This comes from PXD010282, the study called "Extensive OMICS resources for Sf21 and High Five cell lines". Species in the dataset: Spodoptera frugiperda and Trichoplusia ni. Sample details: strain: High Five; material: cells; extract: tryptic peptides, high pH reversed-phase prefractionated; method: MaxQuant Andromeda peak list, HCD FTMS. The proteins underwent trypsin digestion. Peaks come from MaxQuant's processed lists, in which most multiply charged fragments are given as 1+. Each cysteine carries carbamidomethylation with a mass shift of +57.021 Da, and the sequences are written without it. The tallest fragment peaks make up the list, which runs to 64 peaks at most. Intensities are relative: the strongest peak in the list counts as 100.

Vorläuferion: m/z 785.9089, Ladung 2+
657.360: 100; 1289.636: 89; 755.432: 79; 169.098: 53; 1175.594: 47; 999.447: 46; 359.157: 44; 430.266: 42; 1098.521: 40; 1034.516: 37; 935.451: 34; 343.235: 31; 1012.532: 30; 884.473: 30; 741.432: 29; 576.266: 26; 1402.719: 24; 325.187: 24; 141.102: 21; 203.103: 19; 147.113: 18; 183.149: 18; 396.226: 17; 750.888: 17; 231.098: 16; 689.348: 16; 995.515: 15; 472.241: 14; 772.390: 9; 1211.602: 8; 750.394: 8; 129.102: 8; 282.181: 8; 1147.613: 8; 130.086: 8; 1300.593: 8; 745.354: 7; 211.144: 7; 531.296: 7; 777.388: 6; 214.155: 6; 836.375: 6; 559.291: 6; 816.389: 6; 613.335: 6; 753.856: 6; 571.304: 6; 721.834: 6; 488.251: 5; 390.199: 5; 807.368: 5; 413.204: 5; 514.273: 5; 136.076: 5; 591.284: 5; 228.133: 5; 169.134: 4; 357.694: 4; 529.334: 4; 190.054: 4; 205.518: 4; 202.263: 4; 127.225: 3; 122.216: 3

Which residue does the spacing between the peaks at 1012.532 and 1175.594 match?
Spacing 163.062 -> tyrosine (Y), residue mass 163.063.

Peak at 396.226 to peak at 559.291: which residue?
A difference of 163.065 is observed; it matches tyrosine (Y), residue mass 163.063.

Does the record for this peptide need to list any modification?
No, none.

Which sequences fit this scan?
APINYQEPEVSPVK [confident, 99%]

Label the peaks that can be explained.
y1 (147.113) | y3 (343.235) | y4 (430.266) | y5 (529.334) | y7 (755.432) | y8 (884.473) | y9 (1012.532) | y10 (1175.594) | y11 (1289.636) | y12 (1402.719) | y13(2+) (750.394) | b2 (169.098) | b3 (282.181) | b4 (396.226) | b5 (559.291) | b7 (816.389) | y1-H2O (129.102) | y1-NH3 (130.086) | y9-NH3 (995.515) | a2 (141.102) | a5 (531.296) | precursor-NH3(2+) (777.388) | int(PI-CO) (183.149) | int(PI) (211.144) | int(IN) (228.133) | int(PIN) (325.187) | int(PEVS) (413.204) | int(PINY) (488.251) | int(PINYQE) (745.354) | imm(Y) (136.076)

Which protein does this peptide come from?
Origin recognition complex subunit 1 (LOC113503165, A0A7E5WJC7, Trichoplusia ni), residues 334 to 347 (not unique: other genes encoding it, 1).

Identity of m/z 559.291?
The annotation at m/z 559.291 is b5, which stands for the first 5 residues (APINY), charge 1+.